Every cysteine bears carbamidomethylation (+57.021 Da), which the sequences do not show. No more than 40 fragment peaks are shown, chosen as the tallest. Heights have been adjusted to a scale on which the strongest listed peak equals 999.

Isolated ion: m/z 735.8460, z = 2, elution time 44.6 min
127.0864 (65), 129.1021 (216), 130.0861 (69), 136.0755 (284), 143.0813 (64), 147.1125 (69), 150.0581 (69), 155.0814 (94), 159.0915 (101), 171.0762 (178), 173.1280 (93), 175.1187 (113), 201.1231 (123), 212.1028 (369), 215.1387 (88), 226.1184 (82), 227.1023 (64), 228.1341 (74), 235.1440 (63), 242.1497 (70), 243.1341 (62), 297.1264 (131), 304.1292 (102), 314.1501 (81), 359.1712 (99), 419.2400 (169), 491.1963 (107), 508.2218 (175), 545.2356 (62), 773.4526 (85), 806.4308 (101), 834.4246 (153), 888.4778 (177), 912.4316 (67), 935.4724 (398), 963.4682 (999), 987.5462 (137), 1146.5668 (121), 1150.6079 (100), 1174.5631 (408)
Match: YVRPGGGFEPNFM
Estimated probability: 0.90
Not ruled out: none in contention
Modified residues: none
Molecular formula: C68H95N17O18S
Theoretical neutral mass: 1469.6762 Da
Precursor mass error: +0.9 ppm
Protein match: Glutathione peroxidase 1 (GPX1, P07203)
Location: 98-110
What each peak is: 127.0864 -> PG-CO internal; 136.0755 -> imm(Y); 150.0581 -> y1; 155.0814 -> PG internal; 212.1028 -> PN internal; 227.1023 -> EP internal; 235.1440 -> a2; 297.1264 -> y2; 359.1712 -> PNF internal; 419.2400 -> b3; 491.1963 -> y4-NH3; 508.2218 -> y4; 545.2356 -> PGGGFE internal; 806.4308 -> a8; 834.4246 -> b8; 935.4724 -> a9; 963.4682 -> b9; 1146.5668 -> a11; 1174.5631 -> b11

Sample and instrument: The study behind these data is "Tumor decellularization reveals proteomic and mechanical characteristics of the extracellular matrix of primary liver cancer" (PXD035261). The analysed material came from Homo sapiens. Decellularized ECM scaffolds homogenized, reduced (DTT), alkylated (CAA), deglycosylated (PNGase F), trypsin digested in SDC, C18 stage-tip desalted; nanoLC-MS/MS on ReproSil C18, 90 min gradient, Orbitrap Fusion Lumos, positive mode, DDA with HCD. The protease used was trypsin. Spectra were recorded on Orbitrap Fusion Lumos using HCD fragmentation.